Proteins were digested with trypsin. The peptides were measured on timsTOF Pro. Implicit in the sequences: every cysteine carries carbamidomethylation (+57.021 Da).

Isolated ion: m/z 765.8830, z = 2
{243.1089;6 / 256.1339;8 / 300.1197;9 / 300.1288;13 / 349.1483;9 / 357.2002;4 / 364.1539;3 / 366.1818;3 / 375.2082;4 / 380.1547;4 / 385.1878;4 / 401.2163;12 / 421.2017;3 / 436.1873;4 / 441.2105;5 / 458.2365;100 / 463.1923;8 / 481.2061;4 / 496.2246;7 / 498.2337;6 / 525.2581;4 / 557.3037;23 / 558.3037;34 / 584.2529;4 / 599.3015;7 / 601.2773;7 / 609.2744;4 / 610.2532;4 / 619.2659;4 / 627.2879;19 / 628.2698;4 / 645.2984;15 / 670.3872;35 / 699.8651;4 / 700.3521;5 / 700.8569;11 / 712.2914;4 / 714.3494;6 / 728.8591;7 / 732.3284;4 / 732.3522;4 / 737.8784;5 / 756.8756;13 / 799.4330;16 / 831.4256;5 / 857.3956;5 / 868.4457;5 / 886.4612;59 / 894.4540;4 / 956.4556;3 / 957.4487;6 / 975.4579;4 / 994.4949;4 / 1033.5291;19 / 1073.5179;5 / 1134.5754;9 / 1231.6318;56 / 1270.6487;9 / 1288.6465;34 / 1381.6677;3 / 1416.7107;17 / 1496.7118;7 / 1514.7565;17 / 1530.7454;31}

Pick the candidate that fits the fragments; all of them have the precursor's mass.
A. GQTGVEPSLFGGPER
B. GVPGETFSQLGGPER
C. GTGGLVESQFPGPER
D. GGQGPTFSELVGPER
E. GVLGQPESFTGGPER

(D)
Compare the matched b and y ions: 3 for A, 3 for B, 3 for C, 17 for D and 3 for E.

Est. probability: 99%
Labelled peaks:
  401.22 y3
  458.24 y4
  557.30 y5
  670.39 y6
  799.43 y7
  886.46 y8
  1033.53 y9
  1134.58 y10
  1231.63 y11
  1288.65 y12
  1416.71 y13
  243.11 b3
  300.13 b4
  498.23 b6
  645.30 b7
  732.33 b8
  1073.52 b11
  441.21 y4-NH3
  868.45 y8-H2O
  1270.65 y12-H2O
  700.35 y13-NH3++
  728.86 y14-NH3++
  380.15 b5-NH3
  481.21 b6-NH3
  627.29 b7-H2O
  628.27 b7-NH3
  956.46 b10-H2O
  756.88 prec-H2O++
  1530.75 prec